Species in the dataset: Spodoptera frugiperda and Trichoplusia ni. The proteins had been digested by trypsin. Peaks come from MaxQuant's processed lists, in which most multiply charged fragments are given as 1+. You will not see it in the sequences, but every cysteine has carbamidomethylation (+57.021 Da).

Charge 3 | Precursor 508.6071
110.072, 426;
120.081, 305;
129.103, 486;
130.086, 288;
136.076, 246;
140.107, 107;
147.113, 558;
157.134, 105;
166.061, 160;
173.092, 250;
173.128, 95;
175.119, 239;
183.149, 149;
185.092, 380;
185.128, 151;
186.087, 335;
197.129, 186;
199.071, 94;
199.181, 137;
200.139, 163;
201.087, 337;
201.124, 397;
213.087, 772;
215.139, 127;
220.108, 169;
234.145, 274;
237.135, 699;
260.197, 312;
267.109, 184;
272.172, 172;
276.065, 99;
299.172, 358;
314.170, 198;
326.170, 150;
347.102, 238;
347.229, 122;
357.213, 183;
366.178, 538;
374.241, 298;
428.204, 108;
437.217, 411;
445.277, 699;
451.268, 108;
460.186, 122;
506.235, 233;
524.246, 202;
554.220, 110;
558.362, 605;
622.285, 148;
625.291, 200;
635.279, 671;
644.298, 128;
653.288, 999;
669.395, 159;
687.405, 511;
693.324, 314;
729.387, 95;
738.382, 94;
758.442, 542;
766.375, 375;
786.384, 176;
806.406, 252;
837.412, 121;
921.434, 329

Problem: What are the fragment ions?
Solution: 147.113 y_1; 260.197 y_2; 374.241 y_3; 445.277 y_4; 558.362 y_5; 687.405 y_6; 758.442 y_7; 237.135 b_2; 366.178 b_3; 437.217 b_4; 524.246 b_5; 653.288 b_6; 766.375 b_7; 837.412 b_8; 129.103 y_1-18; 130.086 y_1-17; 357.213 y_3-17; 669.395 y_6-18; 506.235 b_5-18; 635.279 b_6-18; 625.291 a_6; 738.382 a_7; 157.134 int(IA-28); 173.092 int(EA-28); 185.128 int(IA); 186.087 int(AN); 201.087 int(EA); 267.109 int(HE); 299.172 int(LAN); 314.170 int(EIA); 110.072 immonium H

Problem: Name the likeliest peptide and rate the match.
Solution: VHEASEIAELANIK
Estimated confidence: high
Close rivals: nothing close

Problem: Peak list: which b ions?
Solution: b2, b3, b4, b5, b6, b7 and b8.

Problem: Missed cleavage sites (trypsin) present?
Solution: The peptide contains none.

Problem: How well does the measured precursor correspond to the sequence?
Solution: The error is +0.2 ppm, given a calculated m/z of 508.6070.

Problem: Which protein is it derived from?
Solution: Sulfhydryl oxidase (LOC118265187, A0A9R0F619, Spodoptera frugiperda), residues 222 to 235 (shared; other genes: 1).